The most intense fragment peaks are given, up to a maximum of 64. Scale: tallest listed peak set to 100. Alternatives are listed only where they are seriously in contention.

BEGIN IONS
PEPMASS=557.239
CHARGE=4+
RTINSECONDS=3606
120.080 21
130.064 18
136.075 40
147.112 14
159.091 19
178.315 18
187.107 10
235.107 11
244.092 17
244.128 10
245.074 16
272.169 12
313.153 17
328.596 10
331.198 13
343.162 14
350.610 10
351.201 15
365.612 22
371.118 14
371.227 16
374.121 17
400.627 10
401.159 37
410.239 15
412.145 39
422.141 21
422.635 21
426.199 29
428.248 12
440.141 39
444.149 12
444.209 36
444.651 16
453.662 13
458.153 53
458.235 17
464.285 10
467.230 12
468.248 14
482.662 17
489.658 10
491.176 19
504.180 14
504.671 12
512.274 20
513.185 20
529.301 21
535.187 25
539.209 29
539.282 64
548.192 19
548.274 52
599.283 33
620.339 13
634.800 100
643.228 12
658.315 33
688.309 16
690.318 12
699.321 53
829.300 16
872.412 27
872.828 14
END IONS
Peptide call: YGHGC[Nethylmaleimide]WEAMRDDESLGFK
Match probability: 0.90
Molecular formula: C97H136N26O31S2 | Monoisotopic mass: 2224.9306 Da | Residues the ladder does not order: Y1-C5, M9-S14, G16-F17
Identified fragments: 120.08 immonium F, 136.08 immonium Y, 147.11 y1, 159.09 immonium W, 351.20 y3, 464.29 y4, 599.28 y10²⁺, 634.80 y11²⁺, 643.23 b5, 690.32 y12-H2O²⁺, 699.32 y12²⁺, 829.30 b6, 872.83 b14-H2O²⁺

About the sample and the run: The study's record names Yarrowia lipolytica and Rhodotorula toruloides. The enzyme used for digestion was trypsin. Note that fragmentation was by HCD.